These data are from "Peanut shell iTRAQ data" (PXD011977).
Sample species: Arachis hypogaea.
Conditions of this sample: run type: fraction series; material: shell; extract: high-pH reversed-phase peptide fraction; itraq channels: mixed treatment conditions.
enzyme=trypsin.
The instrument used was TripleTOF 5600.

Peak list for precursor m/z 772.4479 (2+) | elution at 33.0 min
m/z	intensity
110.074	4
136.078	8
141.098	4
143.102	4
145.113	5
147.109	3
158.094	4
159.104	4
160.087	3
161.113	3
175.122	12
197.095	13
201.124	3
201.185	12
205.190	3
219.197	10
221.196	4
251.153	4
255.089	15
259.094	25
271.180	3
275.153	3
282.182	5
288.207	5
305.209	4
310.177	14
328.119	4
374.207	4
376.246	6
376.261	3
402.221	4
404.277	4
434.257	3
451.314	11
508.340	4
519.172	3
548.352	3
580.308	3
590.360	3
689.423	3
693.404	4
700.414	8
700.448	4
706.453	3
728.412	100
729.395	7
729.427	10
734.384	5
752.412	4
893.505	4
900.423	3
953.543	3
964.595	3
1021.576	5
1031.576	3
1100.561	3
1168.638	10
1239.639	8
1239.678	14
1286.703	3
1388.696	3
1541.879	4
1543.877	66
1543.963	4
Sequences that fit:
1. (itraq8)-AFQTVIYLER	90%
PTMs: an iTRAQ 8-plex tag on the N-terminus
Calculated monoisotopic mass: 1542.8713 Da
Explained intensity: 25%
Backbone bonds with an ion: 7 of 9
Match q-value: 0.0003
Order not shown by the fragments: Y7-E9
Ions assigned: 136.078 imm Y, 158.094 y1-NH3+, 175.122 y1+, 376.246 b1+, 580.308 y4+, 693.404 y5+, 752.412 b4+, 893.505 y7+, 964.595 b6+, 1021.576 y8+, 1168.638 y9+, 1543.877 precursor+